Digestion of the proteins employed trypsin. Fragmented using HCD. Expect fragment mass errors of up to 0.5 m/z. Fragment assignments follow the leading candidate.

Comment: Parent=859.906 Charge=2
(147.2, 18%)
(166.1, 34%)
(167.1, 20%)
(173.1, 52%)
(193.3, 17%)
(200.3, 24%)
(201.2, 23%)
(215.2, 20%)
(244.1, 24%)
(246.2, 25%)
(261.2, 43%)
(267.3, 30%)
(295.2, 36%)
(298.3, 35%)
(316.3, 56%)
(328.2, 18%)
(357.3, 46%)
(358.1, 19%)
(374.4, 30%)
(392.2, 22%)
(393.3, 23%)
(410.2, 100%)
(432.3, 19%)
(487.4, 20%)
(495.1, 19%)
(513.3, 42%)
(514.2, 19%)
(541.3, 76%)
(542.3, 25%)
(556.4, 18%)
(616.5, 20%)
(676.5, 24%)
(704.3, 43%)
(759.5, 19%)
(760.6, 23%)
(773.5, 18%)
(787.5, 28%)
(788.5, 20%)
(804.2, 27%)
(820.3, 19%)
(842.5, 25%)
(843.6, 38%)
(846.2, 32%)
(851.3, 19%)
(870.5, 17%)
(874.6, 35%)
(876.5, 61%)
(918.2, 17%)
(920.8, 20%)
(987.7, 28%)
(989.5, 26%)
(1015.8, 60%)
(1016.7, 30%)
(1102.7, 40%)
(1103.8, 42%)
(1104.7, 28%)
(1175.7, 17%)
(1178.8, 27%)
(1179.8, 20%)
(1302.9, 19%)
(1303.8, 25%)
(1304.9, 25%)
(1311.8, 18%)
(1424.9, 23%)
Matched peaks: 147.2 y1 +K, 261.2 y2 +N, 374.4 y3 +I, 487.4 y4 +L, 616.5 y5 +E, 843.6 y7 +IN, 1015.8 y9 +TA, 1178.8 y10 +Y, 1424.9 y12 +DM, 166.1 b1 +(fo)-H, 295.2 b2 +E, 410.2 b3 +D, 541.3 b4 +M, 704.3 b5 +Y, 876.5 b7 +TA, 989.5 b8 +I, 244.1 y2-NH3, 392.2 b3-H2O, 267.3 a2, 513.3 a4, 851.3 precursor-H2O^2, 542.3 b4 M+1, 1016.7 y9 M+1, 1179.8 y10 M+1
Assignment: (fo)-HEDMYTAINELINK, 85% or another sequence or form, 15%
PTMs: formylation on the N-terminus; Molecular formula: C74H115N19O26S; Monoisotopic mass: 1717.7981 Da; Share of listed intensity explained: 46%; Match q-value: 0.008; Order not fixed by the main ion series: T6-A7